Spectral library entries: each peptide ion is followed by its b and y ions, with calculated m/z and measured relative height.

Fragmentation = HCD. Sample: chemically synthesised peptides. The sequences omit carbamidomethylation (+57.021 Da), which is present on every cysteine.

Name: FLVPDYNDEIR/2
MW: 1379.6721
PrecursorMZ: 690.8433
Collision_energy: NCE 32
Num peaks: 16
175.119 5 y1
261.160 98 b2
288.203 9 y2
360.228 4 b3
405.193 1 y6^2
417.246 8 y3
457.281 1 b4
511.233 51 y8^2
532.273 3 y4
560.767 6 y9^2
646.315 5 y5
809.379 25 y6
924.406 14 y7
1021.458 100 y8
1120.527 9 y9
1233.611 1 y10

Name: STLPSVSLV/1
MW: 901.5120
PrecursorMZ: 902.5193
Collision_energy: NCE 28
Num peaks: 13
189.087 1 b2
231.170 2 y2
302.171 5 b3
318.202 2 y3
399.224 3 b4
417.271 3 y4
486.256 5 b5
504.303 1 y5
585.324 12 b6
601.356 100 y6
672.356 7 b7
714.440 11 y7
785.440 4 b8

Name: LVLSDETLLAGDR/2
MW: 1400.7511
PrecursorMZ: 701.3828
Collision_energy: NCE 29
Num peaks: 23
175.119 7 y1
213.160 100 b2
290.146 2 y2
326.244 16 b3
347.167 23 y3
413.276 5 b4
418.204 34 y4
528.303 3 b5
531.289 29 y5
538.765 1 y10^2
595.307 14 y11^2
644.373 17 y6
644.841 2 y12^2
657.345 2 b6
745.420 26 y7
758.393 3 b7
871.477 3 b8
874.463 21 y8
984.561 1 b9
989.490 33 y9
1076.522 86 y10
1189.606 85 y11
1288.674 3 y12

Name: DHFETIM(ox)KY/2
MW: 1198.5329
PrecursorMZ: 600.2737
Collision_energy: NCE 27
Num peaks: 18
182.081 5 y1
253.093 100 b2
310.176 34 y2
372.172 2 b6^2
400.162 27 b3
445.689 3 b7^2
457.212 16 y3
509.737 5 b8^2
529.204 16 b4
542.760 20 y8^2
570.296 4 y4
630.252 18 b5
671.343 11 y5
743.336 21 b6
800.386 18 y6
890.371 40 b7
947.454 48 y7
1018.466 3 b8

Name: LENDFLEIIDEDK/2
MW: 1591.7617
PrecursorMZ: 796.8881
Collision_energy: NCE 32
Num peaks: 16
147.113 21 y1
243.134 70 b2
262.140 31 y2
357.177 15 b3
391.182 20 y3
472.204 26 b4
506.209 73 y4
619.293 69 y5
732.377 72 y6
861.399 100 b7
861.420 100 y7
974.504 83 y8
1121.573 44 y9
1236.599 30 y10
1350.642 62 y11
1479.685 10 y12

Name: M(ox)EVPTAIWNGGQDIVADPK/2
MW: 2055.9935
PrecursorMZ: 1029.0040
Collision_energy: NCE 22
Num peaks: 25
244.166 41 y2
277.085 22 b2
359.193 8 y3
376.154 72 b3
430.230 7 y4
529.298 7 y5
574.254 2 b5
645.291 14 b6
758.375 34 b7
841.431 100 y16^2
890.965 21 y17^2
942.489 4 y9
944.455 9 b8
999.511 15 y10
1058.498 7 b9
1113.553 17 y11
1299.633 51 y12
1300.599 11 b12
1412.717 18 y13
1483.754 7 y14
1528.710 4 b14
1627.778 4 b15
1681.854 65 y16
1698.816 3 b16
1813.843 21 b17

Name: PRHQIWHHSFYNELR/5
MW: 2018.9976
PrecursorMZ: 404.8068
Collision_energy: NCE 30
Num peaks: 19
175.119 100 y1
254.161 5 b2
260.143 14 b4^2
288.203 46 y2
316.685 3 b5^2
391.220 10 b3
393.869 36 b9^3
417.246 16 y3
442.892 4 b10^3
478.254 23 b7^2
497.246 5 b11^3
519.279 16 b4
531.289 8 y4
546.784 12 b8^2
590.300 22 b9^2
632.363 6 b5
663.834 13 b10^2
818.442 12 b6
955.501 15 b7

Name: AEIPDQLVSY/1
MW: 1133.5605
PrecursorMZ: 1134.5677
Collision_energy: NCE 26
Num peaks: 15
201.087 3 b2
269.113 2 y2
314.171 5 b3
368.182 2 y3
411.224 3 b4
481.266 1 y4
526.251 2 b5
609.324 6 y5
654.309 52 b6
724.351 1 y6
767.393 63 b7
821.404 100 y7
866.462 65 b8
934.488 16 y8
953.494 16 b9

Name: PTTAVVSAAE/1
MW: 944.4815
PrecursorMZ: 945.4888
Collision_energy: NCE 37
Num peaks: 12
148.060 2 y1
199.108 22 b2
219.098 5 y2
290.135 1 y3
300.155 35 b3
371.193 100 b4
377.167 1 y4
470.261 28 b5
476.235 1 y5
569.329 3 b6
656.361 1 b7
727.398 1 b8